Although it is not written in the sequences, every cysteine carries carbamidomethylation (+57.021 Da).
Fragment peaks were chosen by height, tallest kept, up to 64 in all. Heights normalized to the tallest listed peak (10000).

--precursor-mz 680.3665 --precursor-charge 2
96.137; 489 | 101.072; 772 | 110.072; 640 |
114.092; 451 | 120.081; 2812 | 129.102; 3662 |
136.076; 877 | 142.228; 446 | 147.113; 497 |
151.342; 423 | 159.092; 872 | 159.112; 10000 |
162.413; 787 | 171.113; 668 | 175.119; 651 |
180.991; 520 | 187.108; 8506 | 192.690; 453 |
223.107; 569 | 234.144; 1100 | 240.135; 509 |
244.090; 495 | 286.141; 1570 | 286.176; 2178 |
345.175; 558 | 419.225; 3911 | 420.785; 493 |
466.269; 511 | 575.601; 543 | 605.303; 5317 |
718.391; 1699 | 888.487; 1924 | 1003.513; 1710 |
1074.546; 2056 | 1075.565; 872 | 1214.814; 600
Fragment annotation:
* 101.072 = immonium Q
* 129.102 = y1-18
* 147.113 = y1
* 159.092 = immonium W
* 159.112 = a2
* 171.113 = internal VA
* 187.108 = b2
* 234.144 = y2
* 286.141 = internal VAD
* 286.176 = b3
* 345.175 = y3-17
* 419.225 = y4
* 605.303 = y5
* 718.391 = y6
* 888.487 = y8
* 1003.513 = y9
* 1074.546 = y10
Best candidate: SVVADGLLWGQSK
Est. probability: 99%
Elemental formula: C61H98N16O19
Theoretical neutral mass: 1358.7194 Da
Precursor mass error: -0.7 ppm
Intensity explained: 78%
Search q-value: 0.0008
Neutral mass: 1358.718 Da
Order not shown by the fragments: S1-V2, G6-L7, G10-Q11

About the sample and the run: Sample origin: Salmo salar. Skin mucus soluble protein (20 µg in PBS, pH 8 with ammonium bicarbonate) digested with trypsin overnight; nanoLC (Ultimate 3000) coupled to Q Exactive LC-MS/MS; MaxQuant label-free (MaxLFQ) quantification against salmon proteome. Conditions of this sample: material: skin mucus; time: 7 weeks of feeding. Protein digestion was performed with trypsin. Instrument: Q Exactive; fragmentation: HCD.